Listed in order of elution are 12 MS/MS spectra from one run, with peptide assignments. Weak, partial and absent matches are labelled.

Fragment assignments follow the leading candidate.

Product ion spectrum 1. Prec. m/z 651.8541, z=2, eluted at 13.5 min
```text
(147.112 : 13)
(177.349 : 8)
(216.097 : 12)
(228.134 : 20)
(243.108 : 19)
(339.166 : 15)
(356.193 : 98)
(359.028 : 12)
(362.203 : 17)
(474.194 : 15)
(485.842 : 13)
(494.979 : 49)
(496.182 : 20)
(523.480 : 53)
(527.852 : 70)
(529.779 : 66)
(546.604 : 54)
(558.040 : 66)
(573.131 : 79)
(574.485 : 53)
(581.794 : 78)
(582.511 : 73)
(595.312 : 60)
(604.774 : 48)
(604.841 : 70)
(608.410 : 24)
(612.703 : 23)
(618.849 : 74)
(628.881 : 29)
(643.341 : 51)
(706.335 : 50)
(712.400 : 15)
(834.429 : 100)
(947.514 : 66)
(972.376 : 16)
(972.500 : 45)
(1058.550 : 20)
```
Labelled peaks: 147.112 [y_1], 362.203 [y_3], 706.335 [y_6], 834.429 [y_7], 947.514 [y_8], 595.312 [y_10²⁺], 228.134 [b_2], 356.193 [b_3], 712.400 [b_6], 1058.550 [y_9-NH3], 529.779 [y_9-NH3²⁺], 339.166 [b_3-NH3], 643.341 [parent-NH3²⁺]
Rank 1: LNQIKDTQSQK
Match probability: 0.99
Molecular formula: C54H95N17O20; Theoretical neutral mass: 1301.6939 Da; Source protein: Dynein heavy chain (SS50377_12114, V6LU11); Protein positions: 948-958; Residues whose order the peaks leave open: T7-Q8, S9-Q10

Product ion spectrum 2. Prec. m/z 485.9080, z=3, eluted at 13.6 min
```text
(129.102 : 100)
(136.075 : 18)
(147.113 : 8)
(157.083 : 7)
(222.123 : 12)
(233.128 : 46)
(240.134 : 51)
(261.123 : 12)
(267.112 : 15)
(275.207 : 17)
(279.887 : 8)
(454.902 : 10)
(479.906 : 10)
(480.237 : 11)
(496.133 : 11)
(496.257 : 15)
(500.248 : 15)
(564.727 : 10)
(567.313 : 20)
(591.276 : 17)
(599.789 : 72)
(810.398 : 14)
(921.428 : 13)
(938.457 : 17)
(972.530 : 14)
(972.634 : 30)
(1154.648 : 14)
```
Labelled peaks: 147.113 [y_1], 275.207 [y_2], 567.313 [y_4], 810.398 [y_6], 938.457 [y_7], 599.789 [y_9²⁺], 129.102 [y_1-H2O], 921.428 [y_7-NH3], 591.276 [y_9-NH3²⁺], 240.134 [b_2-H2O], 500.248 [b_4-H2O], 479.906 [parent-H2O³⁺], 480.237 [parent-NH3³⁺], 233.128 [int. PY-CO], 261.123 [int. PY], 136.075 [imm Y]
Rank 1: EKPYQENYEKK
Match probability: 0.98
Molecular formula: C65H98N16O22; Theoretical neutral mass: 1454.7042 Da; Source protein: Nuclear factor related to kappa-B-binding protein second winged helix domain-containing protein (SS50377_13927, V6LNX8); Protein positions: 281-291; Residues whose order the peaks leave open: E1-K2, P3-Y4, E6-N7, Y8-E9

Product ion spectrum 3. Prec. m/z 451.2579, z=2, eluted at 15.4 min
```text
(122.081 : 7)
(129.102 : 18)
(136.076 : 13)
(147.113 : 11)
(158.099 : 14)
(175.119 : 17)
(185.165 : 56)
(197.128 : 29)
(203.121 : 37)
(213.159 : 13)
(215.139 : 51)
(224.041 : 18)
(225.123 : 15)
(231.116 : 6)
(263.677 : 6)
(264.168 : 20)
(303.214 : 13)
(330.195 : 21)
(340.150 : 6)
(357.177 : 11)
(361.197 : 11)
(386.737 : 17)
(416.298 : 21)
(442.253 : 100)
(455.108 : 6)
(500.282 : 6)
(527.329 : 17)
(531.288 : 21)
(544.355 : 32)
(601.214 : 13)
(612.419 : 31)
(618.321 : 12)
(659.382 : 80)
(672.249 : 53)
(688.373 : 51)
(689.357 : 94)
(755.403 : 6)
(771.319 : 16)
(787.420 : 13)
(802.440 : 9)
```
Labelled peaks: 147.113 [y_1], 303.214 [y_2], 416.298 [y_3], 544.355 [y_4], 659.382 [y_5], 330.195 [y_5²⁺], 386.737 [y_6²⁺], 755.403 [b_6], 129.102 [y_1-H2O], 527.329 [y_4-NH3], 264.168 [y_4-NH3²⁺], 225.123 [b_2-H2O], 340.150 [b_3-H2O], 215.139 [a_2], 442.253 [parent-H2O²⁺], 357.177 [int. LDQ]
Rank 1: ELDQLRK
Match probability: 0.95
Molecular formula: C38H68N12O13; Theoretical neutral mass: 900.5029 Da; Residues whose order the peaks leave open: none

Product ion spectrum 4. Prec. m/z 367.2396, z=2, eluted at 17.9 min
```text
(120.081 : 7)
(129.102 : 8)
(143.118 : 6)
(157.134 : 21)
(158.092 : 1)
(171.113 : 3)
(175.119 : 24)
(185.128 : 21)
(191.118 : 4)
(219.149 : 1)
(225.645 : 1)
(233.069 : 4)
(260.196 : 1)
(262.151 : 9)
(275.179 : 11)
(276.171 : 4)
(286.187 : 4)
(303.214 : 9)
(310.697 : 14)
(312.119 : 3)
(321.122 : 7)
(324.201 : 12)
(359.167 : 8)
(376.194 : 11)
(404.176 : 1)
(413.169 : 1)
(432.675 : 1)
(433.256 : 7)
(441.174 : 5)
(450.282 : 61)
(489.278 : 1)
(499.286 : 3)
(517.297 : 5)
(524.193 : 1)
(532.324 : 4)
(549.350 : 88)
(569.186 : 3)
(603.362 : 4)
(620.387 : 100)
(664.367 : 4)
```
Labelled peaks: -
Rank 1: unknown

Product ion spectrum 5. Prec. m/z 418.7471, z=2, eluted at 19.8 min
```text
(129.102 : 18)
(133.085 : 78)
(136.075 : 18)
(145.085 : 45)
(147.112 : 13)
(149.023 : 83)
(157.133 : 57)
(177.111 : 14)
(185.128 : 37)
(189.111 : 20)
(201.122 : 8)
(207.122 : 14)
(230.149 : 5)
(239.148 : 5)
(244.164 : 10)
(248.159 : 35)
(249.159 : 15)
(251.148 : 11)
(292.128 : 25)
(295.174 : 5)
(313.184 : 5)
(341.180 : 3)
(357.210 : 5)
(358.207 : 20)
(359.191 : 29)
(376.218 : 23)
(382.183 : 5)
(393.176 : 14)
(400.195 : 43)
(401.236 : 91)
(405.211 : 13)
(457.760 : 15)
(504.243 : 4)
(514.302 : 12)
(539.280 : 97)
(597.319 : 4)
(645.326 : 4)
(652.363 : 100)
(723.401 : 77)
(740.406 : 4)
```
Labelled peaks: 147.112 [y_1], 248.159 [y_2], 376.218 [y_3], 539.280 [y_4], 652.363 [y_5], 723.401 [y_6], 185.128 [b_2], 129.102 [y_1-H2O], 230.149 [y_2-H2O], 358.207 [y_3-H2O], 359.191 [y_3-NH3], 157.133 [a_2], 292.128 [int. YQ], 393.176 [int. YQT], 405.211 [int. IYQ], 136.075 [imm Y]
Rank 1: LAIYQTK
Match probability: 0.99
Molecular formula: C39H65N9O11; Theoretical neutral mass: 835.4804 Da; Source protein: Intraflagellar transport protein 122 (SS50377_16101, V6LHS2); Protein positions: 435-441; Residues whose order the peaks leave open: none

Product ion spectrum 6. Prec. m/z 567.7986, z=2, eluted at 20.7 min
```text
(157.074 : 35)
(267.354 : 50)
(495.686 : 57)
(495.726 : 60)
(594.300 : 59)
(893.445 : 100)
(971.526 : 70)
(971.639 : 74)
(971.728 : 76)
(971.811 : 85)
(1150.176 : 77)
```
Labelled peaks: 594.300 [y_4], 893.445 [y_7]
Rank 1: QIDALYQQR
Match probability: 0.60

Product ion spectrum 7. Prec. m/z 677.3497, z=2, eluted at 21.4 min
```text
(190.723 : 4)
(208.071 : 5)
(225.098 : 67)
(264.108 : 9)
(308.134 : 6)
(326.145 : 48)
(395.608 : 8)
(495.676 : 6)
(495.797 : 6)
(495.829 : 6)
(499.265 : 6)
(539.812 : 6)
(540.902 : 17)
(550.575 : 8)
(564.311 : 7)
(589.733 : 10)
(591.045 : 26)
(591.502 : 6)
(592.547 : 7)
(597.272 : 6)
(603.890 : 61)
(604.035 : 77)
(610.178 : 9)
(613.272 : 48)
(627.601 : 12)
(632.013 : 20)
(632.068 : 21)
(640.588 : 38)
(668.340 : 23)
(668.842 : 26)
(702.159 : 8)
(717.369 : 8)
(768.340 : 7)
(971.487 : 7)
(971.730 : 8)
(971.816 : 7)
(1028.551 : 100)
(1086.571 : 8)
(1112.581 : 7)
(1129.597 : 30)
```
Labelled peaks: 717.369 [y_6], 1028.551 [y_9], 1129.597 [y_10], 225.098 [b_2], 326.145 [b_3], 499.265 [y_4-NH3], 308.134 [b_3-H2O], 668.340 [parent-H2O²⁺], 668.842 [parent-H2O²⁺+i]
Rank 1: SHTPTINSPPFR
Match probability: 0.90
Molecular formula: C60H92N18O18; Theoretical neutral mass: 1352.6837 Da; Source protein: Kinesin-like protein (SS50377_14110, V6LQY3); Protein positions: 886-897; Residues whose order the peaks leave open: S1-H2, P4-I6, N7-R12

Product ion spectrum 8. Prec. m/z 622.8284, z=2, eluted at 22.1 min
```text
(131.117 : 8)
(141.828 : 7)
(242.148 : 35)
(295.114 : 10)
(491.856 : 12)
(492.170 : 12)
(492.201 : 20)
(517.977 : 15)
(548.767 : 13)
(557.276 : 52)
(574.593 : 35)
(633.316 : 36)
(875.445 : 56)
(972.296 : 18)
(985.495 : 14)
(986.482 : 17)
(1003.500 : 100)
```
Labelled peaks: 633.316 [y_5], 875.445 [y_7], 1003.500 [y_8], 242.148 [b_2], 985.495 [y_8-H2O], 986.482 [y_8-NH3], 557.276 [y_9-H2O²⁺]
Rank 1: IQQLESELER
Match probability: 0.85
Molecular formula: C52H89N15O20; Theoretical neutral mass: 1243.6408 Da; Source protein: Uncharacterized protein (SS50377_15421, V6LV97); Protein positions: 235-244; Residues whose order the peaks leave open: I1-Q2, L4-E5, S6-R10

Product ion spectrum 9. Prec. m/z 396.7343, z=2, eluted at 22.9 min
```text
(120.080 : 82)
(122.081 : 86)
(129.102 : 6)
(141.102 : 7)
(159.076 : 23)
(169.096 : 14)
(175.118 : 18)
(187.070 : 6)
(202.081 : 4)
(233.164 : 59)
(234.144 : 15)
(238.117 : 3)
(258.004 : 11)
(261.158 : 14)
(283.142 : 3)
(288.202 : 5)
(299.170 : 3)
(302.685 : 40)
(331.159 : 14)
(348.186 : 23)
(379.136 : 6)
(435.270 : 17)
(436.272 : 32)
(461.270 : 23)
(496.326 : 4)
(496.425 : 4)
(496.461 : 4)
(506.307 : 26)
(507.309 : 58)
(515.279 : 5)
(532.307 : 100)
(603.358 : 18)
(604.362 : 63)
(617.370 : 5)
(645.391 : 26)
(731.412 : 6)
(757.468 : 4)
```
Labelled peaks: 234.144 [y_2], 348.186 [y_3], 461.270 [y_4], 532.307 [y_5], 645.391 [y_6], 261.158 [b_2], 129.102 [y_1-H2O], 331.159 [y_3-NH3], 515.279 [y_5-NH3], 233.164 [a_2], 202.081 [int. NS], 299.170 [int. ALN], 120.080 [imm F]
Rank 1: FLALNSK
Match probability: 0.90
Molecular formula: C37H61N9O10; Theoretical neutral mass: 791.4541 Da; Residues whose order the peaks leave open: S6-K7

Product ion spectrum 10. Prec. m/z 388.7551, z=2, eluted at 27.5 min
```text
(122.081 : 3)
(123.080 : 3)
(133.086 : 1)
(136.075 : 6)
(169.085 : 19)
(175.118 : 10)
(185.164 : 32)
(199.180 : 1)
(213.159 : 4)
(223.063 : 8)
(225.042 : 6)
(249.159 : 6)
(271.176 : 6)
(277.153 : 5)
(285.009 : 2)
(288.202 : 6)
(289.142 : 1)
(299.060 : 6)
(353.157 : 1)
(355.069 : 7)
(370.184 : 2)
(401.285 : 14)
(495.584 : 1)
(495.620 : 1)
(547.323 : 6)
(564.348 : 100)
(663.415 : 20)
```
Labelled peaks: -
Rank 1: no confident match

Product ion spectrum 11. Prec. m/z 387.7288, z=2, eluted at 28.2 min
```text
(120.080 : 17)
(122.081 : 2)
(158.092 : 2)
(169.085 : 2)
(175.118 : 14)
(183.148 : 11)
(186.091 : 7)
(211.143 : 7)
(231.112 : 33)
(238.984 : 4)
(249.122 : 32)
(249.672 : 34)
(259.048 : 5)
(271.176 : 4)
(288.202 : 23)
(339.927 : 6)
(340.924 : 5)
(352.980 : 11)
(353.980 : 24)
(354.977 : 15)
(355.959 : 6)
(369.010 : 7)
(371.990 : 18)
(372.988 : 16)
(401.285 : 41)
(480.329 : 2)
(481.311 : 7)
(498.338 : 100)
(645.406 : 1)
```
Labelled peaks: 175.118 [y_1], 288.202 [y_2], 401.285 [y_3], 186.091 [b_2], 271.176 [y_2-NH3], 158.092 [a_2]
Rank 1: GQTSLIR
Match probability: 0.50

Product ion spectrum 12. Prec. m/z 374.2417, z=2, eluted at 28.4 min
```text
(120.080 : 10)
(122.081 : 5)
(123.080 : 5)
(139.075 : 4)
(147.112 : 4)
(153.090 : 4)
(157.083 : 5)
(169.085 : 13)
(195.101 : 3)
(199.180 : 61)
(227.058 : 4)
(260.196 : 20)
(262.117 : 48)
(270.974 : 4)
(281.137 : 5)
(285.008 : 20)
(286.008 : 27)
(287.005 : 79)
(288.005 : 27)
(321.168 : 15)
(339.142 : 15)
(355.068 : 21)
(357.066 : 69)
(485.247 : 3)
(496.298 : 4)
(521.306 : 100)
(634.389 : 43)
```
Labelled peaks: -
Rank 1: no reliable match

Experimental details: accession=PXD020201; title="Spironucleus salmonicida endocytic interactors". Taxonomy: Spironucleus salmonicida. Native anti-HA co-immunoprecipitation from wild-type and HA-CHC transgenic S. salmonicida trophozoites without cross-linking; SDS-PAGE, Instant blue staining, in-gel trypsin digestion; label-free LC-MS/MS on Orbitrap Fusion Lumos; Scaffold spectral-count filtering. The sample: extract: native anti-HA co-immunoprecipitation eluate. Cleavage enzyme: trypsin. Acquired on Orbitrap Fusion Lumos.